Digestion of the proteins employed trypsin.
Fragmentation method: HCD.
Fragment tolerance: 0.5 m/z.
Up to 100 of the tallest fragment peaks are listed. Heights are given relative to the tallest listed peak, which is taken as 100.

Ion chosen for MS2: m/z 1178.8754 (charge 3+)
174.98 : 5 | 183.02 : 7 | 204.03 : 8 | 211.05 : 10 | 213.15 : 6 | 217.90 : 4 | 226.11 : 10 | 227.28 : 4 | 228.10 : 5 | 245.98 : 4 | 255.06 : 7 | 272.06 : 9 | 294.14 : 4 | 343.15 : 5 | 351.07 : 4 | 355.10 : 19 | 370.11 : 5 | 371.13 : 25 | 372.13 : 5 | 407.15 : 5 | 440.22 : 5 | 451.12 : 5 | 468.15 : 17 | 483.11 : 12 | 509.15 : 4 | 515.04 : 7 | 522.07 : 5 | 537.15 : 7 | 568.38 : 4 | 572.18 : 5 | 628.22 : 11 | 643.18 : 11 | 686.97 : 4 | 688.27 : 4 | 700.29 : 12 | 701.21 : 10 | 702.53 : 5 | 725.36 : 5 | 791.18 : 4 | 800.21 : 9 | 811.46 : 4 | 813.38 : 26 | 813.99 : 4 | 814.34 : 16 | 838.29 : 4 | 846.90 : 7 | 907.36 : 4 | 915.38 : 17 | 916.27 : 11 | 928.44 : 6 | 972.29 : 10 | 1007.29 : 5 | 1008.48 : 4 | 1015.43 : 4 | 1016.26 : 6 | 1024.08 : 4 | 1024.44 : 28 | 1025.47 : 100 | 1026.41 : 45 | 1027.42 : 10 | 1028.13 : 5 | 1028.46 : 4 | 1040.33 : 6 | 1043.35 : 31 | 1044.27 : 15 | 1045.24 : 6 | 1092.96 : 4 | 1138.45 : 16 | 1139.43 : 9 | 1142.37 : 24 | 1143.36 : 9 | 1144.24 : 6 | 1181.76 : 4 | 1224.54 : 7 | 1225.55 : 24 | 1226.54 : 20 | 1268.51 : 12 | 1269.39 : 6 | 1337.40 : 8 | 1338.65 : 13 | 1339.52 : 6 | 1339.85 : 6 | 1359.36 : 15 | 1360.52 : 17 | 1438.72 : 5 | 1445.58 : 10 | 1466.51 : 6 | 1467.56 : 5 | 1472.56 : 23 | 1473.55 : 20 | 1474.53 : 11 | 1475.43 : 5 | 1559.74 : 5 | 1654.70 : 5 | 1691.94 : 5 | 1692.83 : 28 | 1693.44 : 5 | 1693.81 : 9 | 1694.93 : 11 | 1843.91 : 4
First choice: HQC(+57.02)TC(+57.02)IDGAVGC(+57.02)IPLC(+57.02)PQELSLPN(+0.98)LGC(+57.02)PNPR
ID confidence: confident, 98%
Modifications: carbamidomethylation on C3, carbamidomethylation on C5, carbamidomethylation on C12, carbamidomethylation on C16, deamidation on N24 and carbamidomethylation on C27
Error: +1.7 ppm
Explained intensity: 52%
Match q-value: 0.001
Measured neutral mass: 3533.604 Da
Assigned peaks: y1+ at 174.98; y2+ at 272.06; y7++ at 407.15; y4+ at 483.11; b4-H2O+ at 509.15; y5+ at 643.18; y6+ at 700.29; b6+ at 800.21; y7+ at 813.38; y15++ at 846.90; b7+ at 915.38; b7+ 13C at 916.27; y8+ at 928.44; b8+ at 972.29; y9+ at 1025.47; y9+ 13C at 1026.41; b9+ at 1043.35; b9+ 13C at 1044.27; y10+ at 1138.45; y10+ 13C at 1139.43; b10+ at 1142.37; b10+ 13C at 1143.36; y11+ at 1225.55; y11+ 13C at 1226.54; y12+ at 1338.65; y12+ 13C at 1339.52; b12+ or y25-H2O++ at 1359.36; b13+ at 1472.56; b13+ 13C at 1473.55; y15+ at 1692.83